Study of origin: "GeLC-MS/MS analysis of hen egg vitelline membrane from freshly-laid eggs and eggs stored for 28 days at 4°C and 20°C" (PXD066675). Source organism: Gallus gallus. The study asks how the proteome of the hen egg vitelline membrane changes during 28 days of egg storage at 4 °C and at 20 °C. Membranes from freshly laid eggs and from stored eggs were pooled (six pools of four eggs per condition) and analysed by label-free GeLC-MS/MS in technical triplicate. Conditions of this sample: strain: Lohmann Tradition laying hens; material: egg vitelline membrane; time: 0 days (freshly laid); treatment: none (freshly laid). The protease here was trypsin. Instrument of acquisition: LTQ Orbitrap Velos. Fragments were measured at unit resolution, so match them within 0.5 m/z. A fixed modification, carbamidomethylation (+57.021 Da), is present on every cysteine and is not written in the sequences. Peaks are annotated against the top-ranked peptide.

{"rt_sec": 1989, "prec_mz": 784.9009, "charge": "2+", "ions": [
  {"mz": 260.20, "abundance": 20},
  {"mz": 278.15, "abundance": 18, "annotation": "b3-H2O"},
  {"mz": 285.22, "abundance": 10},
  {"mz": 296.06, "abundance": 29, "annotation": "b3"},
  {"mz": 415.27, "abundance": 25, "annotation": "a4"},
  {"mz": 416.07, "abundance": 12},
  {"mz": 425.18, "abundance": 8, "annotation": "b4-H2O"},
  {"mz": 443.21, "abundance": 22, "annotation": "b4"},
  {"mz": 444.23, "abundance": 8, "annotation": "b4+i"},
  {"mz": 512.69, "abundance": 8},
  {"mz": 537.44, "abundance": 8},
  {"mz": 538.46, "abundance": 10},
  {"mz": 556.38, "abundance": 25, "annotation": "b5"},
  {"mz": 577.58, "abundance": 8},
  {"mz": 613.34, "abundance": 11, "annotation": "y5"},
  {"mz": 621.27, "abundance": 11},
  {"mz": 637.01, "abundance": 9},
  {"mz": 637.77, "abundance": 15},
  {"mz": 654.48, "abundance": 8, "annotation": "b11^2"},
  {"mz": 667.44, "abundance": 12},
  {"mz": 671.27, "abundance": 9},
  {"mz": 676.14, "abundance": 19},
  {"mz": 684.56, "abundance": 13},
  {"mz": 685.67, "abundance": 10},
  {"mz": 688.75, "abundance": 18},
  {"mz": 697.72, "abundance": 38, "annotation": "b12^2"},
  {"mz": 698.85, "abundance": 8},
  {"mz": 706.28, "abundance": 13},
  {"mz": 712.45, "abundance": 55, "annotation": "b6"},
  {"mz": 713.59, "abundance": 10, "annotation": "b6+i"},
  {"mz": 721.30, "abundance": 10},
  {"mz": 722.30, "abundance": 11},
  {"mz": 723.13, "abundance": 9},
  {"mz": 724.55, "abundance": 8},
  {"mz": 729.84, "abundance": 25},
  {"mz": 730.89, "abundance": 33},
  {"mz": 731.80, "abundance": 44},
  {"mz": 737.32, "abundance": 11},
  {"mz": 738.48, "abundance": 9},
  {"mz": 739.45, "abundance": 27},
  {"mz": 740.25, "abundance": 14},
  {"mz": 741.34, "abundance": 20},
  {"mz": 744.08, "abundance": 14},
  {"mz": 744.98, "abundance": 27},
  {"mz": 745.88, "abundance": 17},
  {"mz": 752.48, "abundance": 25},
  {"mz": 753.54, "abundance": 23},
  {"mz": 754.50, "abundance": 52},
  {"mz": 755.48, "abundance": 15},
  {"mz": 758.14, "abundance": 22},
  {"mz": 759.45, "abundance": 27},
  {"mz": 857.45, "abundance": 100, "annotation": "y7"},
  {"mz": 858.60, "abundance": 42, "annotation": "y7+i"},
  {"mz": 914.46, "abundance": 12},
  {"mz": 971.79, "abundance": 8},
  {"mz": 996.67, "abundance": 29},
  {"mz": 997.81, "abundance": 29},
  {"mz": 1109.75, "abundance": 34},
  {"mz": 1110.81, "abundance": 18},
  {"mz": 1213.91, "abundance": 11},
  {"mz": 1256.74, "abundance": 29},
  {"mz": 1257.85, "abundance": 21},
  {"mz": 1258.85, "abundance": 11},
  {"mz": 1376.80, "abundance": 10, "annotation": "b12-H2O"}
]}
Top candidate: ASHFIRPFYSTSR (prob. 0.99)
Molecular formula: C72H105N21O19 | Calculated monoisotopic mass: 1567.7896 Da | Precursor error: -1.5 ppm | Matched intensity: 32% | Bond coverage: 7 of 12 | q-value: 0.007 | Species: Gallus gallus | Observed mass: 1567.787 Da